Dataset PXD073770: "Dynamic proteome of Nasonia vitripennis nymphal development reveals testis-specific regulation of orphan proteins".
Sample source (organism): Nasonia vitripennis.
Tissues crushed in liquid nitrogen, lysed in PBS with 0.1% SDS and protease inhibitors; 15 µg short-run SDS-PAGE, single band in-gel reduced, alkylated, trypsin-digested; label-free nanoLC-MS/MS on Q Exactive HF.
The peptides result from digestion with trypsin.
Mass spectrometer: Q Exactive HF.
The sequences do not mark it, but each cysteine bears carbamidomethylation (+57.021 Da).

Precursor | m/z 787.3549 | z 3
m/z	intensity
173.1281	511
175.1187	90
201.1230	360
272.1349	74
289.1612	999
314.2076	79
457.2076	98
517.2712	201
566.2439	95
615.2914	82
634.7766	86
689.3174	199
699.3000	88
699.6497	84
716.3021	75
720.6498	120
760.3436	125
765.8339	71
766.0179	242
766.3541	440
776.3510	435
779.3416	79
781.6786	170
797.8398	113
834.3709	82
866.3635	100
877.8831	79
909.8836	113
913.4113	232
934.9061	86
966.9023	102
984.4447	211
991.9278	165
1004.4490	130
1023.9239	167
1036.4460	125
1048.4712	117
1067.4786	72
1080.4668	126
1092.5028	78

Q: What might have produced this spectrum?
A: SLLNNSHYYHM(ox)AHSGDLDNR
Probability correct: 99%

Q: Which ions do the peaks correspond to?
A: [(175.1187, "y1"), (289.1612, "y2"), (517.2712, "y4"), (689.3174, "y6"), (776.3510, "y7"), (913.4113, "y8"), (457.2076, "y8²⁺"), (984.4447, "y9"), (566.2439, "y10²⁺"), (634.7766, "y11²⁺"), (716.3021, "y12²⁺"), (797.8398, "y13²⁺"), (866.3635, "y14²⁺"), (909.8836, "y15²⁺"), (966.9023, "y16²⁺"), (1023.9239, "y17²⁺"), (1080.4668, "y18²⁺"), (720.6498, "y18³⁺"), (201.1230, "b2"), (314.2076, "b3"), (1092.5028, "b9"), (615.2914, "b10²⁺"), (1036.4460, "b18²⁺"), (272.1349, "y2-NH3"), (1067.4786, "y10-CH4SO"), (765.8339, "y13-CH4SO²⁺"), (834.3709, "y14-CH4SO²⁺"), (877.8831, "y15-CH4SO²⁺"), (934.9061, "y16-CH4SO²⁺"), (991.9278, "y17-CH4SO²⁺"), (1048.4712, "y18-CH4SO²⁺"), (173.1281, "a2"), (766.0179, "parent-CH4SO³⁺"), (781.6786, "parent-NH3³⁺"), (766.3541, "parent-CH4SO³⁺ iso1")]